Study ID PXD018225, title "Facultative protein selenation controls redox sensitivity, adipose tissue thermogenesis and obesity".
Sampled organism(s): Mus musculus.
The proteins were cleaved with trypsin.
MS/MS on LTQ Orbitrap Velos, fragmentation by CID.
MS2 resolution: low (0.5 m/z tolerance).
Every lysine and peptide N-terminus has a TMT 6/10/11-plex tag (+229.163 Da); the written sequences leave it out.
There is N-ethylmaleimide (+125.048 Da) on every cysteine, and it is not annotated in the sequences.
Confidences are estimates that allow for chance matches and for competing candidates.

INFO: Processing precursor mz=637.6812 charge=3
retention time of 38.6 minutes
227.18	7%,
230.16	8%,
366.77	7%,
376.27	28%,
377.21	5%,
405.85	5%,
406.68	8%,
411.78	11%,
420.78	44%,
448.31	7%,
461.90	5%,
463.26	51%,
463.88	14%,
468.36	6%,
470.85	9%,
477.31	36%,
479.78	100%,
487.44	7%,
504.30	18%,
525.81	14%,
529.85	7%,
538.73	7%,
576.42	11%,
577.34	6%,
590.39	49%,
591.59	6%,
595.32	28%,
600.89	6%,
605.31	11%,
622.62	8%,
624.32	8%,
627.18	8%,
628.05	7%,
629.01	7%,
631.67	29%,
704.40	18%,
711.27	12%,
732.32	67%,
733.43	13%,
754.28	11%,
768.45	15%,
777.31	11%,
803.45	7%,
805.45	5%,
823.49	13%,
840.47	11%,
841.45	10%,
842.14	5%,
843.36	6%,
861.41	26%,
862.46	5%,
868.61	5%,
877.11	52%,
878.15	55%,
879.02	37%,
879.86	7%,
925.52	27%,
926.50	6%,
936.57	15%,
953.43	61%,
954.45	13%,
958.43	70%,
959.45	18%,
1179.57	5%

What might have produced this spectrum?
FRGYSIPECQK (very high, 99%)

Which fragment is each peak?
376.27 y1, 504.30 y2, 732.32 y3, 366.77 y3^2, 861.41 y4, 958.43 y5, 479.78 y5^2, 840.47 b5, 420.78 b5^2, 953.43 b6, 477.31 b6^2, 525.81 b7^2, 1179.57 b8, 704.40 b9^2, 843.36 y4-H2O, 470.85 y5-H2O^2, 411.78 b5-H2O^2, 468.36 b6-H2O^2, 590.39 b8^2 or b3, 631.67 precursor-H2O^3, 733.43 y3 iso1, 862.46 y4 iso1, 954.45 b6 iso1, 959.45 y5 iso1

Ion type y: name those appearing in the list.
y1, y2, y3, y4 and y5.

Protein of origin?
Citrate synthase, mitochondrial (Cs, Q9CZU6), residues 93 to 103 (not unique: other genes encoding it, 1).